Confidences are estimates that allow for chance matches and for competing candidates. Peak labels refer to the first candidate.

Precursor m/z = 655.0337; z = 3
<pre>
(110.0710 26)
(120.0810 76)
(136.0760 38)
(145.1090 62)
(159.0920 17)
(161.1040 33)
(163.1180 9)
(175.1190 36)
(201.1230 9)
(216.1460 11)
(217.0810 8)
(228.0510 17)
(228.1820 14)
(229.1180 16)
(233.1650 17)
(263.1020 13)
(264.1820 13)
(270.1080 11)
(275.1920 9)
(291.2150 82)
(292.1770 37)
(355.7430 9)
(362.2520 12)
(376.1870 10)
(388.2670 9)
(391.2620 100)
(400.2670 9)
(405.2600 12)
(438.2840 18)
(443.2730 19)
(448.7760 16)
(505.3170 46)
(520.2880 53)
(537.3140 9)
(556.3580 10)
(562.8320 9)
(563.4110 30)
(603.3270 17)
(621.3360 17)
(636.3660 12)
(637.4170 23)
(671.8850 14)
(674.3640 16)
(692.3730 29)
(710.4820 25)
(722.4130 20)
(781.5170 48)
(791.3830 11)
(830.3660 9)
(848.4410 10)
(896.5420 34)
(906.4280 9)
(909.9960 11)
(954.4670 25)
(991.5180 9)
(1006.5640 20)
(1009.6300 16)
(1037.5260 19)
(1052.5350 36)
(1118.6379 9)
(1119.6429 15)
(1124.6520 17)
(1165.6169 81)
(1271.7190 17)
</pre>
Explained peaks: y1 = 291.22 | y2 = 563.41 | y3 = 710.48 | y3²⁺ = 355.74 | y4 = 781.52 | y4²⁺ = 391.26 | y5 = 896.54 | y5²⁺ = 448.78 | y6 = 1009.63 | y6²⁺ = 505.32 | y7 = 1124.65 | y7²⁺ = 562.83 | y8 = 1271.72 | y8²⁺ = 636.37 | y9²⁺ = 671.89 | y10²⁺ = 722.41 | b1 = 292.18 | b2 = 405.26 | b3 = 520.29 | b4 = 621.34 | b5 = 692.37 | b7 = 954.47 | b4-H2O = 603.33 | b5-H2O = 674.36 | a1 = 264.18 | internal LD-CO = 201.12 | internal DT = 217.08 | internal LD = 229.12 | internal FD = 263.10 | internal FDL = 376.19 | imm(F) = 120.08 | whole tag = 145.11
Plausible peptides:
1. (+144.10)-FLDTAFDLDAFK(+144.10)K(+144.10), probability 99%
Modifications: an iTRAQ 4-plex tag on the N-terminus, an iTRAQ 4-plex tag on K12 and an iTRAQ 4-plex tag on K13 | Elemental formula: C85[13C]9H143N18[15N]3O24 | Calculated mass: 1962.0828 Da | Intensity explained: 61% | Backbone bonds with an ion: 12 of 12 | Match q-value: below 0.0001 | Measured neutral mass: 1962.079 Da | Stretches of unproven order: none

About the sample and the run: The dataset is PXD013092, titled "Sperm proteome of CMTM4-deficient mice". The biological material was derived from Mus musculus. Experimental condition: material: sperm; itraq mix: Cmtm4 knockout and wild type. Peptides were produced with trypsin as the protease. The mass spectrometer was Q Exactive.